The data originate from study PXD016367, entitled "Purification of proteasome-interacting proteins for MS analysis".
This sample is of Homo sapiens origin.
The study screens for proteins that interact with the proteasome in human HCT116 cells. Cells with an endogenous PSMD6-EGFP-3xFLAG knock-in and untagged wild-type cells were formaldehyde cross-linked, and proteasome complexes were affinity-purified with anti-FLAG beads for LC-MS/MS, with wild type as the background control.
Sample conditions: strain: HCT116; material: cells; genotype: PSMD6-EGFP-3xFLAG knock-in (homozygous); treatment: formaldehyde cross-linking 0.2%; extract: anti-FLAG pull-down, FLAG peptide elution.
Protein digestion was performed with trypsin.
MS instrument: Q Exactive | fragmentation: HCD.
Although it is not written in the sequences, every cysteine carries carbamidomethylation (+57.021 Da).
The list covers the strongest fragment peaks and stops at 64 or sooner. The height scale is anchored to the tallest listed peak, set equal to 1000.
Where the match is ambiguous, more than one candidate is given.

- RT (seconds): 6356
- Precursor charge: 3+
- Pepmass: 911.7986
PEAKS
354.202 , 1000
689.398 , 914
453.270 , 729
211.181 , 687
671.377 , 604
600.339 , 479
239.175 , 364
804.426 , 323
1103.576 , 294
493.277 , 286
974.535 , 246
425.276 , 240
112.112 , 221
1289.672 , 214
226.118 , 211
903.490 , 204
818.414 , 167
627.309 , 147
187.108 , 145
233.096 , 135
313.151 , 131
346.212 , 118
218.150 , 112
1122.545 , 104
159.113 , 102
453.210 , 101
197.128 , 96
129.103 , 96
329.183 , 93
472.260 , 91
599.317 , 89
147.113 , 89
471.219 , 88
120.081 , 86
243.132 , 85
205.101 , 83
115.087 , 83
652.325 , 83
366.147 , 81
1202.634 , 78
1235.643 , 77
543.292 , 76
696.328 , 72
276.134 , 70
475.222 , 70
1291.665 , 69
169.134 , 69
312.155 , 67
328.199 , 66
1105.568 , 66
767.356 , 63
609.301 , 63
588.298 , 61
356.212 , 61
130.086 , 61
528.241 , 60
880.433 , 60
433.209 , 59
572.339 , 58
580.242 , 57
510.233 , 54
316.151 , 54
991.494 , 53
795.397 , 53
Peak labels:
m/z 147.113: y1
m/z 218.150: y2
m/z 346.212: y3
m/z 493.277: y4
m/z 689.398: y6
m/z 804.426: y7
m/z 903.490: y8
m/z 974.535: y9
m/z 1103.576: y10
m/z 1202.634: y11
m/z 1289.672: y12
m/z 239.175: b2
m/z 354.202: b3
m/z 453.270: b4
m/z 600.339: b5
m/z 671.377: b6
m/z 818.414: b7
m/z 129.103: y1-H2O
m/z 130.086: y1-NH3
m/z 328.199: y3-H2O
m/z 329.183: y3-NH3
m/z 211.181: a2
m/z 425.276: a4
m/z 159.113: internal VS-CO
m/z 169.134: internal PV-CO
m/z 187.108: internal VS
m/z 197.128: internal PV
m/z 226.118: internal PQ
m/z 276.134: internal FQ
m/z 312.155: internal VDP
m/z 313.151: internal PQS
m/z 316.151: internal SVE
m/z 366.147: internal FAM[Oxidation]
m/z 433.209: internal DVFA
m/z 471.219: internal PQSGT
m/z 528.241: internal PQSGTG
m/z 543.292: internal PVFQA
m/z 120.081: F immonium
Peptide matches:
- [Delta:H(2)C(2)]-VIDVFAM[Oxidation]PQSGTGVSVEAVDPVFQAK, probability 0.90
Modified residues: an acetaldehyde adduct on the N-terminus and oxidation on M7 | Calculated monoisotopic mass: 2732.3731 Da | Error: +0.3 ppm | Share of listed intensity explained: 80% | Taxon: Homo sapiens | Neutral mass: 2732.374 Da | Stretches of unproven order: V1-I2, P8-V14, P21-V22